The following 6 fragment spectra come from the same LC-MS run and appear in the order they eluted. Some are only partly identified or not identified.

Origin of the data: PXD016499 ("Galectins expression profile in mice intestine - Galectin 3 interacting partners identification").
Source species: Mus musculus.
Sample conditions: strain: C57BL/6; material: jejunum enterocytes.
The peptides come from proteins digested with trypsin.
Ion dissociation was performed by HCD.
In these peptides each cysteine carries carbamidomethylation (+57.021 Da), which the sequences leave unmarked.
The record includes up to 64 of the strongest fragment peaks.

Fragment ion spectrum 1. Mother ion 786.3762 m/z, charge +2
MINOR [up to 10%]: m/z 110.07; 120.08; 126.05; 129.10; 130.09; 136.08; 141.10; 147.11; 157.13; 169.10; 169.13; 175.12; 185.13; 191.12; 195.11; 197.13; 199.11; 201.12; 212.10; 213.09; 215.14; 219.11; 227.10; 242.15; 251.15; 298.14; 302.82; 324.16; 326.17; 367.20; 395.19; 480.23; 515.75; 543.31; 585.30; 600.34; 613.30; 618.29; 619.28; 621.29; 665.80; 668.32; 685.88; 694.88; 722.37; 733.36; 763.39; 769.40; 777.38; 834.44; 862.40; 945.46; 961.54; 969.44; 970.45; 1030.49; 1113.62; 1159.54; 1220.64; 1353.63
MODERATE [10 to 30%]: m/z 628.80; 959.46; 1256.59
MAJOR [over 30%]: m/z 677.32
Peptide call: FAPPEAPEPW[+31.9898]SGVR
Reliability: fairly confident, 85%
Not ruled out: something unlisted - doubtful, 15%
Formula: C72H102N18O22
Mass error: -2.4 ppm
Share of listed intensity explained: 78%
Fragment ions:
m/z 175.12: y1 +R
m/z 733.36: y6
m/z 862.40: y7 +E
m/z 959.46: y8 +P
m/z 480.23: y8^2+
m/z 1030.49: y9 +A
m/z 515.75: y9^2+
m/z 1159.54: y10 +E
m/z 1256.59: y11 +P
m/z 628.80: y11^2+
m/z 1353.63: y12 +P
m/z 677.32: y12^2+
m/z 219.11: b2 +FA
m/z 613.30: b6
m/z 619.28: y5-NH3
m/z 668.32: y12-H2O^2+
m/z 191.12: a2
m/z 141.10: int(AP-CO)
m/z 169.10: int(AP)
m/z 195.11: int(PP)
m/z 199.11: int(PE-CO)
m/z 227.10: int(PE)
m/z 298.14: int(PEA)
m/z 324.16: int(PPE)
m/z 395.19: int(APPE)
m/z 621.29: int(PPEAPE)
m/z 120.08: immonium F

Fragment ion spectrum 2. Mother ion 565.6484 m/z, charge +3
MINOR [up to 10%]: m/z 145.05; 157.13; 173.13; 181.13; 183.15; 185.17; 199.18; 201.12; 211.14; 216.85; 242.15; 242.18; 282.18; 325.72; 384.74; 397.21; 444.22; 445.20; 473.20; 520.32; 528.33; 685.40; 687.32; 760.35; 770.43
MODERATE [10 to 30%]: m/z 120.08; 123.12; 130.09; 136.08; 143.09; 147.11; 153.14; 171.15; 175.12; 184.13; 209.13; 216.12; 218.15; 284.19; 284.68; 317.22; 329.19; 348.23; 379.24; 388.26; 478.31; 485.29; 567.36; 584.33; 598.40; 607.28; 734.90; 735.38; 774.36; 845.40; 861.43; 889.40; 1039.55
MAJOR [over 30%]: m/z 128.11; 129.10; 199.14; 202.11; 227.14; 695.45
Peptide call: [+42.0106]-IASTLKDNDPPIAVAK
Reliability: fairly confident, 85%
Not ruled out: something unlisted - doubtful, 15%
Formula: C75H127N19O25
Mass error: -1.0 ppm
Share of listed intensity explained: 51%
Organism: Mus musculus
Fragment ions:
m/z 147.11: y1 +K
m/z 218.15: y2 +A
m/z 317.22: y3 +V
m/z 388.26: y4 +A
m/z 598.40: y6 +PI
m/z 695.45: y7 +P
m/z 348.23: y7^2+
m/z 1039.55: y10 +DND
m/z 584.33: y11^2+ +K
m/z 734.90: y14^2+ +STL
m/z 227.14: b2 +[+42.0106]-IA
m/z 129.10: y1-H2O
m/z 130.09: y1-NH3
m/z 201.12: y2-NH3
m/z 209.13: b2-H2O
m/z 397.21: b4-H2O
m/z 128.11: a1
m/z 199.14: a2
m/z 183.15: int(PI-CO)
m/z 211.14: int(PI)
m/z 242.15: int(AVA)
m/z 242.18: int(LK)
m/z 282.18: int(PIA)
m/z 478.31: int(PPIAV)

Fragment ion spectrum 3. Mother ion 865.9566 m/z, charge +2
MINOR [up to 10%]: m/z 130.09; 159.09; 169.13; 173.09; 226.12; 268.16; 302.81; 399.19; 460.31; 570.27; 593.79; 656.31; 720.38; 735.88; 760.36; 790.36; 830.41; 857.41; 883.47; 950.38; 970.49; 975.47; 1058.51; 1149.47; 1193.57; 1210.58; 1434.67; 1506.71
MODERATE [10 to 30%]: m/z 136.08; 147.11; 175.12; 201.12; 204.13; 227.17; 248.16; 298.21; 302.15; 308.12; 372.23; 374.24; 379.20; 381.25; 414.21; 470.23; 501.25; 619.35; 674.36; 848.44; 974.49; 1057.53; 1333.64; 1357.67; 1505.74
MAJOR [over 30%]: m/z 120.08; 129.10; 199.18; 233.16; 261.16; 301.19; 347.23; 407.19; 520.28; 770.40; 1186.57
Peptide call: LFIFH[+15.9949]SSLPTAEAPGK
Reliability: leaning, 75%
Not ruled out: something unlisted - doubtful, 25%
Fragment ions:
m/z 147.11: y1 +K
m/z 204.13: y2 +G
m/z 301.19: y3 +P
m/z 372.23: y4 +A
m/z 770.40: y8
m/z 1357.67: y13
m/z 735.88: y14^2+ +I
m/z 261.16: b2 +LF
m/z 374.24: b3 +I
m/z 674.36: b5 +FH[+15.9949]
m/z 129.10: y1-H2O
m/z 130.09: y1-NH3
m/z 520.28: y11-H2O^2+
m/z 1193.57: y12-NH3
m/z 830.41: b7-H2O
m/z 233.16: a2
m/z 173.09: int(TA)
m/z 201.12: int(SL)
m/z 226.12: int(APG)
m/z 399.19: int(PTAE)
m/z 414.21: int(IFH[+15.9949])
m/z 470.23: int(PTAEA)
m/z 120.08: immonium F

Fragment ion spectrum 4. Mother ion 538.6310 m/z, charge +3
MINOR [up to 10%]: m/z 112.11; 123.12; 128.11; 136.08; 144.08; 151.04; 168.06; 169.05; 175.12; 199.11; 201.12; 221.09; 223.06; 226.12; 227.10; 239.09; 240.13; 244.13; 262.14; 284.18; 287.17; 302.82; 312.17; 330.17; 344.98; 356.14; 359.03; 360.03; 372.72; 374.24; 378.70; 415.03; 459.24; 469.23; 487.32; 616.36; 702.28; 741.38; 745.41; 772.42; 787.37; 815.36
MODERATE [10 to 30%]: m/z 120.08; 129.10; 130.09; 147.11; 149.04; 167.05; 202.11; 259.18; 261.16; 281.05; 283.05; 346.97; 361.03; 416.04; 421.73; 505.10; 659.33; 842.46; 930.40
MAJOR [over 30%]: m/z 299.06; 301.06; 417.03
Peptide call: [+26.0157]-FLEKDIPEEILNK
Reliability: leaning, 80%
Not ruled out: something unlisted - doubtful, 20%
Fragment ions:
m/z 147.11: y1 +K
m/z 261.16: y2 +N
m/z 374.24: y3 +L
m/z 487.32: y4 +I
m/z 616.36: y5 +E
m/z 745.41: y6 +E
m/z 842.46: y7 +P
m/z 421.73: y7^2+
m/z 287.17: b2 +[+26.0157]-FL
m/z 659.33: b5 +EKD
m/z 330.17: b5^2+
m/z 772.42: b6 +I
m/z 129.10: y1-H2O
m/z 130.09: y1-NH3
m/z 244.13: y2-NH3
m/z 259.18: a2
m/z 356.14: int(PEE)
m/z 469.23: int(IPEE)
m/z 120.08: immonium F

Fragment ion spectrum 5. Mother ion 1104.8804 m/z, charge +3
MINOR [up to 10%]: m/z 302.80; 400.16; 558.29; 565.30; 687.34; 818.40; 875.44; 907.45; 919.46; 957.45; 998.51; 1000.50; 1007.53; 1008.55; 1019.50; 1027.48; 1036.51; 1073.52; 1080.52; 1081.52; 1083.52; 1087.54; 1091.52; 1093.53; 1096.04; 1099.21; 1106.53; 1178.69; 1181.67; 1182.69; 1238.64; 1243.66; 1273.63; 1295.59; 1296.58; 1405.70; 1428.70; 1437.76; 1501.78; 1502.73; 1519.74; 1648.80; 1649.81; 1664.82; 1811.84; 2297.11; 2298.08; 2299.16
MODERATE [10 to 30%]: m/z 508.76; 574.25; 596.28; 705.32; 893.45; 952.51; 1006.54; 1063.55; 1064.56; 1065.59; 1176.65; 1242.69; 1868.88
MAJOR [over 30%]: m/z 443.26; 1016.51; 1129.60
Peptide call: DFHPVPSIIGINNDEYGW[+31.9898]ILPTIMDPAQK
Reliability: doubtful, 35%
Not ruled out: something unlisted - leaning, 65%
Fragment ions:
m/z 443.26: y4
m/z 558.29: y5 +D
m/z 1000.50: y9
m/z 1501.78: y13
m/z 1664.82: y14 +Y
m/z 400.16: b3 +DFH
m/z 596.28: b5 +PV
m/z 893.45: b8 +PSI
m/z 1006.54: b9 +I
m/z 1063.55: b10 +G
m/z 1176.65: b11 +I
m/z 1519.74: b14 +NND
m/z 1648.80: b15 +E
m/z 1811.84: b16 +Y
m/z 1868.88: b17 +G
m/z 875.44: b8-H2O
m/z 1502.73: b14-NH3
m/z 1091.52: b19-H2O^2+
m/z 1099.21: precursor-NH3^3+
m/z 1649.81: b15 M+1

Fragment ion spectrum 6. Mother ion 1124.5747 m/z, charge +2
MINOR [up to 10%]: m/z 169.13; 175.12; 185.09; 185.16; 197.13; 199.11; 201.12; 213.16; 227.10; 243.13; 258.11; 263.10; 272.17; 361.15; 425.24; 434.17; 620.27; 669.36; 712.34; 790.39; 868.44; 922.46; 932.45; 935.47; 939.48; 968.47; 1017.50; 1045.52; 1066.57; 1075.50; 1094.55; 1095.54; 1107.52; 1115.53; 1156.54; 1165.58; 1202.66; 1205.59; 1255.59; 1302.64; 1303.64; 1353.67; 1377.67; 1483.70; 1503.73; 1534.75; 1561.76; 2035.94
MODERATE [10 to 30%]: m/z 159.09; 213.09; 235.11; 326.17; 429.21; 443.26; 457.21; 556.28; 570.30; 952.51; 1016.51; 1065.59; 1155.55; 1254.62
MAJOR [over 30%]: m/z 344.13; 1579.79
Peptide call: LVPDMIPEVVSEQVSS[+27.9949]YLSK
Reliability: doubtful, 15%
Not ruled out: LVPDMIPEVVSEQVSSYLS[+27.9949]K - doubtful, 15%; LVPDMIPEVVSEQVS[+27.9949]SYLSK - doubtful, 10%; something unlisted - tentative, 60%
Positional isomers that this scan does not fully resolve.
Fragment ions (best match):
m/z 712.34: y6
m/z 939.48: y8 +QV
m/z 1155.55: y10 +SE
m/z 1254.62: y11 +V
m/z 1353.67: y12 +V
m/z 1579.79: y14 +PE
m/z 790.39: y14^2+
m/z 213.16: b2 +LV
m/z 425.24: b4 +PD
m/z 556.28: b5 +M
m/z 669.36: b6 +I
m/z 922.46: y8-NH3
m/z 1561.76: y14-H2O
m/z 185.16: a2
m/z 326.17: int(PEV)
m/z 344.13: int(PDM)
m/z 457.21: int(PDMI)